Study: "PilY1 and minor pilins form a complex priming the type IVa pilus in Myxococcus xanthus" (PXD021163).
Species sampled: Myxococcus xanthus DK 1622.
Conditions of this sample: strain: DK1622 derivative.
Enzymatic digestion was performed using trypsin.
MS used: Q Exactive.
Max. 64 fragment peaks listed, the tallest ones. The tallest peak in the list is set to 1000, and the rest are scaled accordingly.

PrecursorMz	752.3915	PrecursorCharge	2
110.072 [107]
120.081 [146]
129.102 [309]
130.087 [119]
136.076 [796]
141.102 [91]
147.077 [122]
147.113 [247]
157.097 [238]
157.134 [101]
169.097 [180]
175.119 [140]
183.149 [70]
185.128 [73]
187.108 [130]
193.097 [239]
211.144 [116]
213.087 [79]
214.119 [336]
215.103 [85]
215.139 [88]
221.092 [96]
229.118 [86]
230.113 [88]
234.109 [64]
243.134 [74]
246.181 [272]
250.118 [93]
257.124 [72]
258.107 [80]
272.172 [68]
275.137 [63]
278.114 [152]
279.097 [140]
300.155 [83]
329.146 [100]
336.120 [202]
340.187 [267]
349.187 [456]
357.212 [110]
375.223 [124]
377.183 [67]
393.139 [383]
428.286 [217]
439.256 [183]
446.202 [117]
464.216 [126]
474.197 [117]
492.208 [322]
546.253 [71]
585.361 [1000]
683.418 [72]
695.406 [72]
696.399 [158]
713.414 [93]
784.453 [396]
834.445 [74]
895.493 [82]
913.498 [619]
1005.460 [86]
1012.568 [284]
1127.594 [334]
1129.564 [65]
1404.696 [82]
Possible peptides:
1) VGGYDVEAQPLEVK (confidence 0.99)
Modifications: none
Molecular formula: C67H106N16O23
Precursor mass error: +4.5 ppm
Explained intensity: 80%
Protein match: ABC transporter, ATP-binding protein (MXAN_4878, Q1D2T8)
Species: Myxococcus xanthus
Neutral mass: 1502.768 Da
Peak assignments:
147.113,y1
246.181,y2
375.223,y3
585.361,y5
713.414,y6
784.453,y7
913.498,y8
1012.568,y9
1127.594,y10
1404.696,y13
157.097,b2
214.119,b3
377.183,b4
492.208,b5
130.087,y1-17
357.212,y3-18
695.406,y6-18
696.399,y6-17
895.493,y8-18
474.197,b5-18
129.102,a2
349.187,a4
464.216,a5
183.149,PL-28 internal
187.108,DV-28 internal
193.097,GY-28 internal
211.144,PL internal
215.103,DV internal
215.139,LE-28 internal
221.092,GY internal
229.118,VE internal
243.134,LE internal
278.114,GGY internal
279.097,YD internal
300.155,VEA internal
329.146,EAQ internal
336.120,GYD internal
340.187,PLE internal
393.139,GGYD internal
439.256,PLEV internal
136.076,Imm-Y